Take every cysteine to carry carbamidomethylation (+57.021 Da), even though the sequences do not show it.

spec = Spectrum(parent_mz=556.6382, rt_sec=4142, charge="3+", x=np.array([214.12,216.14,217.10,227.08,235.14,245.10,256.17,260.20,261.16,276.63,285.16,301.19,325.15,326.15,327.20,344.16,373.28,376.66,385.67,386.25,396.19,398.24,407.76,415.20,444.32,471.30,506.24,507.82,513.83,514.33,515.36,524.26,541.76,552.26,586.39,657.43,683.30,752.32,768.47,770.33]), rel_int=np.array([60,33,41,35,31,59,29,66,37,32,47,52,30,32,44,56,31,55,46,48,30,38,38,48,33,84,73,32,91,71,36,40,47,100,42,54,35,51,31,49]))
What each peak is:
260.20 → y2
373.28 → y3
444.32 → y4
515.36 → y5
586.39 → y6
657.43 → y7
245.10 → b2
344.16 → b3
415.20 → b4
552.26 → b5
276.63 → b5^2
683.30 → b6
770.33 → b7
385.67 → b7^2
506.24 → b9^2
541.76 → b10^2
768.47 → y8-NH3
227.08 → b2-H2O
326.15 → b3-H2O
752.32 → b7-H2O
376.66 → b7-H2O^2
217.10 → a2
524.26 → a5
214.12 → int AAA
256.17 → int AAL
285.16 → int AAAA
327.20 → int AAAL
Leading candidate: [Delta:H(2)C(2)]-MSVAHMSLQAAAALLK 85%
Modifications: an acetaldehyde adduct on the N-terminus
Precursor mass error: +1.7 ppm
Cleavages seen: 12 of 15
From protein: Inactive rhomboid protein 2 (RHBDF2, Q6PJF5)
Location: 238-253
Precursor neutral mass: 1666.893 Da

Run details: Sample organism: Homo sapiens. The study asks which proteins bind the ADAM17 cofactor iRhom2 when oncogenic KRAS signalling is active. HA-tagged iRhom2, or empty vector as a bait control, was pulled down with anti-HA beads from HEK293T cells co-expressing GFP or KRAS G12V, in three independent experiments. The proteins underwent trypsin digestion. Spectra from Q Exactive, fragmentation method HCD.